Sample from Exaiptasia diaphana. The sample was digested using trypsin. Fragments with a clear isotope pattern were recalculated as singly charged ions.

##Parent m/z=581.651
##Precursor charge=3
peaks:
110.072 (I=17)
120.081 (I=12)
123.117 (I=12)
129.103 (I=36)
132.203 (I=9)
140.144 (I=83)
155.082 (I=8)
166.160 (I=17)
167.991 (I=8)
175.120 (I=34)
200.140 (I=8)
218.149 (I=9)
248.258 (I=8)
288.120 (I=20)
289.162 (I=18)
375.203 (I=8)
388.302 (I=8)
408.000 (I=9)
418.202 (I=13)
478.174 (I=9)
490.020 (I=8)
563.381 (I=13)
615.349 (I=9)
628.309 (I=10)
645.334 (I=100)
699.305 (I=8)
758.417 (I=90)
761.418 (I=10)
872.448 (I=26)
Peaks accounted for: 175.120 [y1], 289.162 [y2], 418.202 [y3], 645.334 [y5], 758.417 [y6], 615.349 [b6], 872.448 [b8], 628.309 [y5-NH3], 288.120 [int. ASE]
Interpretation: KLSQASEQIINLENR 99%
Calculated mass: 1741.9323 Da
Share of listed intensity explained: 52%
Protein match: Uncharacterized protein (A0A913WWE5)
Location: 1611-1625
Protein's organism: Exaiptasia diaphana
Precursor neutral mass: 1741.931 Da